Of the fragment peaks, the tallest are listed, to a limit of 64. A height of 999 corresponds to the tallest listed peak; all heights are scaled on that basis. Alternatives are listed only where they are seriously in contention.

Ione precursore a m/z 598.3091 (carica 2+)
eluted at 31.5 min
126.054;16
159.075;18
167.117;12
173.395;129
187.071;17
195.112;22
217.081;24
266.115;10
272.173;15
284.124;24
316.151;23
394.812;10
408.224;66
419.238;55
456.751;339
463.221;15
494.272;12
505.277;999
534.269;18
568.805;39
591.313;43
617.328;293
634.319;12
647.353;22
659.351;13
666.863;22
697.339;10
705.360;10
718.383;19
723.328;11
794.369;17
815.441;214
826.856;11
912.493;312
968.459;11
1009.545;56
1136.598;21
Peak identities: {"y2": 272.17, "y3": 419.24, "y4": 534.27, "y5": 647.35, "y6": 718.38, "y7": 815.44, "y7 2+": 408.22, "y8": 912.49, "y8 2+": 456.75, "y9": 1009.55, "y9 2+": 505.28, "b2": 187.07, "b3": 284.12, "b3-H2O": 266.12, "a2": 159.08, "internal-PP-CO": 167.12, "internal-PP": 195.11, "internal-PPPAID": 591.31}
Leading candidate: DAPPPAIDFPR (99%)
Mods: none; Precursor mass error: +0.3 ppm; Share of listed intensity explained: 76%; Bonds covered: 8 of 10; Organism: Ferrimicrobium acidiphilum; Observed mass: 1194.604 Da; Order taken from the database: D1-A2, P10-R11

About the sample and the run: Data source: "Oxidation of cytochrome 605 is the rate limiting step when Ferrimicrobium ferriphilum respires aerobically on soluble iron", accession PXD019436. Sample: Ferrimicrobium acidiphilum DSM 19497. Sample details: run type: fraction series; strain: DSM 19497; material: cells; fraction: basic reverse phase fraction 07. Proteolysis: trypsin. Acquisition: HCD on Orbitrap Fusion.